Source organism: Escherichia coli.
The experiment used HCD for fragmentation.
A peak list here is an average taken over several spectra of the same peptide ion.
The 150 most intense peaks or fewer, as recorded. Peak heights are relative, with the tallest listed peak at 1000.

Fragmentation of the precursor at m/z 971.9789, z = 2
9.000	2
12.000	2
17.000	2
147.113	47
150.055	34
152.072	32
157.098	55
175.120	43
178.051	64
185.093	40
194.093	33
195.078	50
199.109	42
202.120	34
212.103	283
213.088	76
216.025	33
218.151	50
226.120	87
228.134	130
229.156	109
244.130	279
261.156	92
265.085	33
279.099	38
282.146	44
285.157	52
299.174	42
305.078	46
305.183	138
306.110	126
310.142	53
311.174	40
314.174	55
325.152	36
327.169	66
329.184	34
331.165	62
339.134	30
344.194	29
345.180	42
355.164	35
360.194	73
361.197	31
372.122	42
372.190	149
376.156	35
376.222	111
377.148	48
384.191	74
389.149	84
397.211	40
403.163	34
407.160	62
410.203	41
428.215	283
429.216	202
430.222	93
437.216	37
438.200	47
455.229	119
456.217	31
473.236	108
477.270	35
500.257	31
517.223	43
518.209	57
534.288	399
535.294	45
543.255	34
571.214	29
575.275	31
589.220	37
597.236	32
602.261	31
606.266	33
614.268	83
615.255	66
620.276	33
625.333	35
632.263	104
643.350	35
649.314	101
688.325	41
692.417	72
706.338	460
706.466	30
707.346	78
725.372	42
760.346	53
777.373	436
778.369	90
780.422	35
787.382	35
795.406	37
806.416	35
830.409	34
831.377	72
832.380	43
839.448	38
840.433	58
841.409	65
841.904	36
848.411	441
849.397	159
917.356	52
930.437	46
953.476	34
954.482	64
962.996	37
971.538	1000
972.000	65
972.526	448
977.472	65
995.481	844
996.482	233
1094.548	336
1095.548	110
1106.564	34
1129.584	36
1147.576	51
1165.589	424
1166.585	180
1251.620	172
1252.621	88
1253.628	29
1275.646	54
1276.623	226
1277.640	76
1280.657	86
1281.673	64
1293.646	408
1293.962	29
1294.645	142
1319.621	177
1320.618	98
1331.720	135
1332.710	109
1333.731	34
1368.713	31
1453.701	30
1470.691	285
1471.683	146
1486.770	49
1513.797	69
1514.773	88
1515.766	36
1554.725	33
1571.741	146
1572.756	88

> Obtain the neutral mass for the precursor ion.
In daltons, 1941.943, from (m/z − 1.00728) × 2.

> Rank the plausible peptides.
1. SGVQT[Methyl]YQAVFAAGDGTASAK: confident

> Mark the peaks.
m/z 995.481: y11
m/z 706.338: y8
m/z 848.411: y10
m/z 777.373: y9
m/z 1165.589: y13
m/z 1293.646: y14
m/z 534.288: y6
m/z 1094.548: y12
m/z 244.130: b3
m/z 996.482: y11+i
m/z 1276.623: b13-H2O
m/z 1166.585: y13+i
m/z 372.190: b4
m/z 1294.645: y14+i
m/z 305.183: y3
m/z 228.134: int VQ
m/z 376.222: y4
m/z 1095.548: y12+i
m/z 649.314: y7
m/z 778.369: y9+i
m/z 226.120: b3-H2O
m/z 707.346: y8+i
m/z 1277.640: b13-H2O+i
m/z 841.409: y17-H2O^2
m/z 977.472: y11-H2O
m/z 331.165: int TASA
m/z 157.098: int GV
m/z 1275.646: y14-H2O
m/z 285.157: int GVQ
m/z 1147.576: y13-H2O
m/z 218.151: y2
m/z 147.113: y1
m/z 535.294: y6+i
m/z 299.174: int QAV
m/z 688.325: y8-H2O
m/z 841.904: y17-H2O^2+i
m/z 477.270: y5
m/z 355.164: b4-NH3
m/z 830.409: y10-H2O
m/z 344.194: a4

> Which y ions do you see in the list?
y1, y2, y3, y4, y5, y6, y7, y8, y9, y10, y11, y12, y13 and y14.

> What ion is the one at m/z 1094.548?
m/z 1094.548 is assigned as y12, that is, the last 12 residues (VFAAGDGTASAK), charge 1+.

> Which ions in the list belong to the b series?
b3 and b4.